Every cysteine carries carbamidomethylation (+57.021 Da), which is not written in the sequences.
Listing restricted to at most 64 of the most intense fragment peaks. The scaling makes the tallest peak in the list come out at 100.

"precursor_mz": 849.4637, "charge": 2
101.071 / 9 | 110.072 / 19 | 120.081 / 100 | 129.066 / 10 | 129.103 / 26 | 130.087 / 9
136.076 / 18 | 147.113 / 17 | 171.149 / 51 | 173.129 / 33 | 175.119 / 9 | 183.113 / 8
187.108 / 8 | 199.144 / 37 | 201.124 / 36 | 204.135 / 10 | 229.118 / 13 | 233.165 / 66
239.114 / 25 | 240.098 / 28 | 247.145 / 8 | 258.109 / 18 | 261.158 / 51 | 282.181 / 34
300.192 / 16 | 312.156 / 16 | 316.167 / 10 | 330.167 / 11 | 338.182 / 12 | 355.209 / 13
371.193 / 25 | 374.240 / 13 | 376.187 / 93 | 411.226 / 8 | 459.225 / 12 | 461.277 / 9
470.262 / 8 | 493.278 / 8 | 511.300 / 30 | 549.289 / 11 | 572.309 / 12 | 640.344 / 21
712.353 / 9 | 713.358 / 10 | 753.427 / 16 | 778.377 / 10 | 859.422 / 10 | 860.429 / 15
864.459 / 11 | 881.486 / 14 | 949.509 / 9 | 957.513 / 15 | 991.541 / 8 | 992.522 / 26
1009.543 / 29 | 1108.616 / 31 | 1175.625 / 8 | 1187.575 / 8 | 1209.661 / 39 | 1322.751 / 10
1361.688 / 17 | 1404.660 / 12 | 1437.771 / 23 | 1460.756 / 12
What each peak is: 147.11 y1 +K, 374.24 y3 +LN, 511.30 y4 +H, 640.34 y5 +E, 753.43 y6 +I, 881.49 y7 +Q, 1009.54 y8 +Q, 1108.62 y9 +V, 1209.66 y10 +T, 1322.75 y11 +L, 261.16 b2 +FL, 376.19 b3 +D, 1437.77 b12, 129.10 y1-H2O, 130.09 y1-NH3, 864.46 y7-NH3, 991.54 y8-H2O, 992.52 y8-NH3, 572.31 b5-H2O, 233.17 a2, 173.13 internal TV-CO, 183.11 internal TV-H2O, 201.12 internal TV, 229.12 internal LD, 312.16 internal DLT-H2O, 330.17 internal DLT, 371.19 internal QIE, 493.28 internal IEHL, 101.07 Imm-Q, 110.07 Imm-H, 120.08 Imm-F
Call: FLDLTVQQIEHLNK
Confidence in the match: secure
Close rivals: -
Formula: C77H124N20O23; Monoisotopic mass: 1696.9148 Da; Error: -1.2 ppm; Intensity explained: 63%; Bonds covered: 12 of 13; Protein match: UTP--glucose-1-phosphate uridylyltransferase (UGP2, Q16851); Position in protein: 138-151; Species: Homo sapiens; Measured neutral mass: 1696.913 Da; Residues whose order the peaks leave open: F1-L2

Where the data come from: Species: Homo sapiens. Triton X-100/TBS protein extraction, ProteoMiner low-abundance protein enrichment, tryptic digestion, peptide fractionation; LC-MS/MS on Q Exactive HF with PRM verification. Recorded for this sample: material: liver tissue; method: LC-MS/MS, Q Exactive HF. Fragmentation = HCD.